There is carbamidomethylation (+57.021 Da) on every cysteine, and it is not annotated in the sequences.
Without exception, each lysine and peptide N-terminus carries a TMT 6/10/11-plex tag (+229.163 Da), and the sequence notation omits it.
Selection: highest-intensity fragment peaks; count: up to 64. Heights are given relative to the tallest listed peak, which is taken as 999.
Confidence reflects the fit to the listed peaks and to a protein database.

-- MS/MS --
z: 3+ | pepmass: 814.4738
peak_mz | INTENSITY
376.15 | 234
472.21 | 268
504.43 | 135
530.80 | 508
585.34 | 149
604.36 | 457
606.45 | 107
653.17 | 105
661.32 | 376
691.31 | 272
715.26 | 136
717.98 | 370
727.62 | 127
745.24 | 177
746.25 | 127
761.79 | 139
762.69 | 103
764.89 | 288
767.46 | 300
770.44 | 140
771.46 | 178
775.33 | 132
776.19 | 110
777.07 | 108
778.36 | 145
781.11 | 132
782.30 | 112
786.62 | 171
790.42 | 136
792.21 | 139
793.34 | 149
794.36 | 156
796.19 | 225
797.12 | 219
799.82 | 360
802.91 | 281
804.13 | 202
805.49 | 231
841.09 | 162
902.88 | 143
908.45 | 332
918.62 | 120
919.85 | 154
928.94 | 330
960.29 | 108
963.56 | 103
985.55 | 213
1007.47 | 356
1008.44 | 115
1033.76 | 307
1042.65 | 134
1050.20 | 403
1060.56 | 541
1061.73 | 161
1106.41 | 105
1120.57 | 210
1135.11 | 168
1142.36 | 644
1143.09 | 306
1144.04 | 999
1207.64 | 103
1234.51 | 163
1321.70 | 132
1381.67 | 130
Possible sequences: {"IELCYVINFPKTEK": 0.99}
PTMs: only the fixed ones
Elemental formula: C105[13C]12H188N21[15N]3O29S
Calculated monoisotopic mass: 2440.4008 Da
Intensity explained: 48%
Measured neutral mass: 2440.400 Da
Residues the ladder does not order: T12-E13
Assignments: 376.15 y1 | 472.21 b2 | 530.80 y5^2+ | 585.34 b3 | 604.36 y6^2+ | 661.32 y7^2+ | 691.31 b9^2+ | 717.98 y8^2+ | 745.24 b4 | 767.46 y9^2+ | 908.45 b5 | 918.62 b11^2+ | 928.94 y11^2+ | 963.56 y4 | 985.55 y12^2+ | 1007.47 b6 | 1008.44 b6 isotope | 1033.76 b13^2+ | 1050.20 y13^2+ | 1060.56 y5 | 1061.73 y5 isotope | 1120.57 b7 | 1207.64 y6 | 1234.51 b8 | 1321.70 y7 | 1381.67 b9

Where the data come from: The origin of the sample is Saccharomyces cerevisiae. Conditions of this sample: run type: fraction series; method: TMT 2-plex, multinotch SPS-MS3, Orbitrap Fusion; fraction: super-fraction 6. Fragment m/z values are accurate only to about 0.5.